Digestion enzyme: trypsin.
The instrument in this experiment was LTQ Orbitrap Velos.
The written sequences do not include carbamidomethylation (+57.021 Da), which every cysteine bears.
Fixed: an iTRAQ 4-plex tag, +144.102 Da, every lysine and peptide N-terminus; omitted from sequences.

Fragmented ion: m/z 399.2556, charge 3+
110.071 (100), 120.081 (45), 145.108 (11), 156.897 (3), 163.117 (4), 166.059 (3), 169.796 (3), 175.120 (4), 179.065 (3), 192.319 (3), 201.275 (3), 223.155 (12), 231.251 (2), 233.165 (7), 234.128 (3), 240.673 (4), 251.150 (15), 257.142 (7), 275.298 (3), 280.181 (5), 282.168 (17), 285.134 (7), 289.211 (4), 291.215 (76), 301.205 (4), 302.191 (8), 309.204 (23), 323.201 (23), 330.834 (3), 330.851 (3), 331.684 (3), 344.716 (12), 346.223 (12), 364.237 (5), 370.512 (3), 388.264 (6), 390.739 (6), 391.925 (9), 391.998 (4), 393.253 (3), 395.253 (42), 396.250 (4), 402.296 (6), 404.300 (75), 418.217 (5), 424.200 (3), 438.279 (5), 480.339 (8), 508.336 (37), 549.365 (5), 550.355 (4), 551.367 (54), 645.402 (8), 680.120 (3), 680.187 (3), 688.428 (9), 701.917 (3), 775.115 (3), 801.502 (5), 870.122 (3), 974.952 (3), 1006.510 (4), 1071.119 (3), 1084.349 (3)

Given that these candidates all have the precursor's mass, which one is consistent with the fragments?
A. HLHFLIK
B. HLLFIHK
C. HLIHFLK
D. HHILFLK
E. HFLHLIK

Option C, HLIHFLK. Ion types: b and y; matched: 5 for A, 7 for B, 11 for C, 6 for D and 3 for E.

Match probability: 0.99
Fragment ions:
110.071: Imm-H
120.081: Imm-F
145.108: tag ion
223.155: IH-CO internal
251.150: IH internal
257.142: HF-CO internal
282.168: b1
285.134: HF internal
291.215: y1
323.201: b4²⁺
344.716: y4²⁺
364.237: LIH internal
393.253: precursor-H2O³⁺
395.253: b2
404.300: y2
480.339: a3
508.336: b3
551.367: y3
645.402: b4
688.428: y4
801.502: y5